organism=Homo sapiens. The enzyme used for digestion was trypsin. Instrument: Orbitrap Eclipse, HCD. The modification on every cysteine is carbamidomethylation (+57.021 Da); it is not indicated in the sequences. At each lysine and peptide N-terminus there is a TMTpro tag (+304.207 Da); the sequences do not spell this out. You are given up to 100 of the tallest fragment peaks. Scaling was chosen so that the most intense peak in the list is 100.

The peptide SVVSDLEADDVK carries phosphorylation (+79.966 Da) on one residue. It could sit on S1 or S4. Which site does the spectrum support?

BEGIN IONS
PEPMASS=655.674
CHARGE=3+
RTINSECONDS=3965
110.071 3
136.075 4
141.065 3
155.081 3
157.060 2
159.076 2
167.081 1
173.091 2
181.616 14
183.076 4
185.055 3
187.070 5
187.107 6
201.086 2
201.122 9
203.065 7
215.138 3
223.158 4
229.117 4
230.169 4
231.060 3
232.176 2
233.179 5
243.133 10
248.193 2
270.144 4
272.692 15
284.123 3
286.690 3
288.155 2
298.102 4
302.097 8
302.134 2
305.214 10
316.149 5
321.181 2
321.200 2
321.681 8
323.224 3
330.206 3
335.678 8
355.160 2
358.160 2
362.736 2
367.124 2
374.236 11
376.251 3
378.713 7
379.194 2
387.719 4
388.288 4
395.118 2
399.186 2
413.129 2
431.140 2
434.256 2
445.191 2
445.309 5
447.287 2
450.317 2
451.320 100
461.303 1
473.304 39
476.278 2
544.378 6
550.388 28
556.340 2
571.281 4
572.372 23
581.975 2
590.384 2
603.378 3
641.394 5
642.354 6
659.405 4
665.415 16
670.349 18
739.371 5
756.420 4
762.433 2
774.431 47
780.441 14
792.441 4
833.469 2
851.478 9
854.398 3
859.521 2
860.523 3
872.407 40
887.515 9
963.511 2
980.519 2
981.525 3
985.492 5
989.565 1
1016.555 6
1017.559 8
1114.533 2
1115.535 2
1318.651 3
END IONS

Agreement with b_2 at 571.281 and b_3 at 670.349 is found for S1 but not for S4. The modification is placed on S1, which gives S[Phospho]VVSDLEADDVK.

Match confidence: confident, 99%
Peak labels: 451.320 (y_1); 774.431 (b_5-H3PO4); 872.407 (b_5); 473.304 (b_2-H3PO4); 550.388 (y_2); 572.372 (b_3-H3PO4); 670.349 (b_3); 665.415 (y_3); 780.441 (y_4); 243.133 (internal LE); 305.214 (tag ion); 887.515 (b_6-H3PO4); 201.122 (internal DL-CO); 851.478 (y_5); 302.097 (internal ADD); 203.065 (internal SD); 642.354 (a_3); 1016.555 (b_7-H3PO4); 187.107 (internal VS); 985.492 (b_6); 187.070 (internal AD); 739.371 (b_4-H2O); 316.149 (internal SDL); 659.405 (b_4-H3PO4); 183.076 (internal EA-H2O); 571.281 (b_2); 229.117 (internal DL); 185.055 (internal SD-H2O); 231.060 (internal DD); 215.138 (internal LE-CO); 284.123 (internal VSD-H2O); 854.398 (b_5-H2O); 302.134 (internal VSD); 173.091 (internal EA-CO); 445.191 (internal SDLE); 762.433 (y_4-H2O); 358.160 (internal DLE); 1115.535 (b_7 isotope); 431.140 (internal EADD); 833.469 (y_5-H2O); 1114.533 (b_7); 159.076 (internal AD-CO); 201.086 (internal EA); 980.519 (y_6)